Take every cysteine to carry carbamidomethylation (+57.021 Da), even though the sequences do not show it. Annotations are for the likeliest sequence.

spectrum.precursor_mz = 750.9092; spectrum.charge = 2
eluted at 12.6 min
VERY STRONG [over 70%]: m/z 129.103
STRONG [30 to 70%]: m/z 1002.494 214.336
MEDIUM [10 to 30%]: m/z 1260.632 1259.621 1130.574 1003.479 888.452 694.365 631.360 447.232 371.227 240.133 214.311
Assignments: y4 at 447.23, y6 +AL at 631.36, y8 +EQ at 888.45, y9 +N at 1002.49, y10 +K at 1130.57, y11 +E at 1259.62, y12++ +K at 694.37, b3 +LKE at 371.23, y11 isotope at 1260.63
Sequences that fit: {"LKEKNEQALQGSR": "99%"}
Theoretical neutral mass: 1499.8056 Da
Precursor error: -1.2 ppm
Backbone bonds with an ion: 7 of 12
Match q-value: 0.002
Protein: Cyclic nucleotide-binding domain-containing protein (DPMN_118652, A0A9D4GKH2)
Residues: 39-51

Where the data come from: Species sampled: Dreissena polymorpha. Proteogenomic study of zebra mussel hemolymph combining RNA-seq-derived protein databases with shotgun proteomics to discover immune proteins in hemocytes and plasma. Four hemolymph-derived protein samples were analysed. Cleaved with trypsin. Instrument used: Q Exactive.